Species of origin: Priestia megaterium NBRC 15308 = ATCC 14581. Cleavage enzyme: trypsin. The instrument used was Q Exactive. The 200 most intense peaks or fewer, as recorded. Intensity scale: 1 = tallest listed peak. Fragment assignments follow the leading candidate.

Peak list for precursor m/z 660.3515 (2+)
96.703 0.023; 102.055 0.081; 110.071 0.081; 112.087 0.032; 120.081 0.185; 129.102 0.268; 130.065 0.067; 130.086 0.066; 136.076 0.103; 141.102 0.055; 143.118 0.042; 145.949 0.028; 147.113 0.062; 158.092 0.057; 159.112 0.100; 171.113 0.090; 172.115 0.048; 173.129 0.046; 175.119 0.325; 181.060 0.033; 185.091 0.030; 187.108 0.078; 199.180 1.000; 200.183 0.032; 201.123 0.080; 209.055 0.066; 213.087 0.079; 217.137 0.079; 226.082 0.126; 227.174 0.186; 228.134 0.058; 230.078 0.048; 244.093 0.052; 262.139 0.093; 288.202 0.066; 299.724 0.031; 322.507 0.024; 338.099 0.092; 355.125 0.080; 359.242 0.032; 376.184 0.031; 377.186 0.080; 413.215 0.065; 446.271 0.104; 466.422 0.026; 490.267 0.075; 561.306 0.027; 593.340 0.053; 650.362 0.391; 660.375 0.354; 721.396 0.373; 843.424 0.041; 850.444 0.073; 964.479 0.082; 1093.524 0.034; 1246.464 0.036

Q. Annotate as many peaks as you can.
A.
m/z 175.12: y1 +R
m/z 288.20: y2 +I
m/z 359.24: y3 +A
m/z 446.27: y4 +S
m/z 593.34: y5 +F
m/z 650.36: y6 +G
m/z 721.40: y7 +A
m/z 850.44: y8 +E
m/z 964.48: y9 +N
m/z 1093.52: y10 +E
m/z 227.17: b2 +LI
m/z 158.09: y1-NH3
m/z 199.18: a2
m/z 226.08: EN-H2O internal
m/z 244.09: EN internal
m/z 102.06: imm E
m/z 112.09: imm R-NH3
m/z 120.08: imm F
m/z 200.18: a2 isotope

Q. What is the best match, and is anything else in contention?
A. {"LIENEAGFSAIR": "99%"}

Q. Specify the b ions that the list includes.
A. b2.